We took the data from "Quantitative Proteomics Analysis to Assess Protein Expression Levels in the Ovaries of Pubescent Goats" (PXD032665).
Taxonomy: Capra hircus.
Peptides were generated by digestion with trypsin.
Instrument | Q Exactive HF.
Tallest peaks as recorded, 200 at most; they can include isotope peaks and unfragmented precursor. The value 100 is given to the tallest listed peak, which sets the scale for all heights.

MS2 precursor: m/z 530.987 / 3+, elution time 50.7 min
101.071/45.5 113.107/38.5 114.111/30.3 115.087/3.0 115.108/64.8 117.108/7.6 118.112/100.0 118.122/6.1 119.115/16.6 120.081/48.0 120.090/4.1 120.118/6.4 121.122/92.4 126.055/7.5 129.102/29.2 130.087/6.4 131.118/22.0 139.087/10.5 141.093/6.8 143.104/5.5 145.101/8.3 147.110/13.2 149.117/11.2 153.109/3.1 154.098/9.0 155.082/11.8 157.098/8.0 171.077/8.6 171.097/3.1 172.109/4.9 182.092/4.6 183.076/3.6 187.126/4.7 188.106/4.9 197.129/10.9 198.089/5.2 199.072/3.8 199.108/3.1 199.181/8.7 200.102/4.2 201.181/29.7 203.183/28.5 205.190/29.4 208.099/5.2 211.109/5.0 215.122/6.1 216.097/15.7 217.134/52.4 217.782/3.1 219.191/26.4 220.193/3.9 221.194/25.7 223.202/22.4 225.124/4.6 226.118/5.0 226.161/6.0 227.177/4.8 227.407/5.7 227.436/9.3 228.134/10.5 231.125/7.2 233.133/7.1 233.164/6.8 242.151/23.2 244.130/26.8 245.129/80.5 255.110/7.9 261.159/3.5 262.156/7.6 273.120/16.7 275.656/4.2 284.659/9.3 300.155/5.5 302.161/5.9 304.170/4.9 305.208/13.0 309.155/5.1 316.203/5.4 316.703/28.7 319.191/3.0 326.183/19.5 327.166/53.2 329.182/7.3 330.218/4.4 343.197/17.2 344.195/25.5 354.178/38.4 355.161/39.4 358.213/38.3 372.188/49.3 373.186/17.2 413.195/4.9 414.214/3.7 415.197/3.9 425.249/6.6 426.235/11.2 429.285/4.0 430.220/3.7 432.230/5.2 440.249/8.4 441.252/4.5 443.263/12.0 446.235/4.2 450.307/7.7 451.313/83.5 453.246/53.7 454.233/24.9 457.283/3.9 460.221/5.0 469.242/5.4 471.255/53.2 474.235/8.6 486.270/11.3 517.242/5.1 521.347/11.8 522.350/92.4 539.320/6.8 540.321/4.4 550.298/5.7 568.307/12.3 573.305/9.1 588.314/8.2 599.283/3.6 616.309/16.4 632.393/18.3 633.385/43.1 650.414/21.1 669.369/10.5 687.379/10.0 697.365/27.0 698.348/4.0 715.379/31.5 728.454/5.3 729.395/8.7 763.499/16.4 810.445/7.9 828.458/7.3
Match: QSGVVPFILQAK[+304.2054]
Est. probability: 0.99
Modified residues: an iTRAQ 8-plex tag on K12
Bonds covered: 10 of 11
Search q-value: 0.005
Precursor neutral mass: 1589.939 Da
Order not shown by the fragments: Q1-S2
What each peak is: 451.313: y1; 226.161: y1^2; 522.350: y2; 650.414: y3; 763.499: y4; 216.097: b2; 273.120: b3; 372.188: b4; 471.255: b5; 568.307: b6; 715.379: b7; 828.458: b8; 633.385: y3-17; 198.089: b2-18; 199.072: b2-17; 255.110: b3-18; 354.178: b4-18; 355.161: b4-17; 453.246: b5-18; 454.233: b5-17; 550.298: b6-18; 697.365: b7-18; 698.348: b7-17; 810.445: b8-18; 101.071: a1; 188.106: a2; 245.129: a3; 344.195: a4; 443.263: a5; 687.379: a7; 129.102: internal-GV-28; 157.098: internal-GV; 172.109: internal-QA-28; 197.129: internal-VP; 199.181: internal-IL-28; 200.102: internal-QA; 226.118: internal-SGV-18; 227.177: internal-IL; 233.164: internal-FI-28; 242.151: internal-LQ; 244.130: internal-SGV; 261.159: internal-FI; 343.197: internal-SGVV; 358.213: internal-PFI; 457.283: internal-VPFI; 113.107: reporter ion; 114.111: reporter ion; 115.108: reporter ion; 117.108: reporter ion; 118.112: reporter ion; 118.122: reporter ion; 119.115: reporter ion; 120.118: reporter ion; 121.122: reporter ion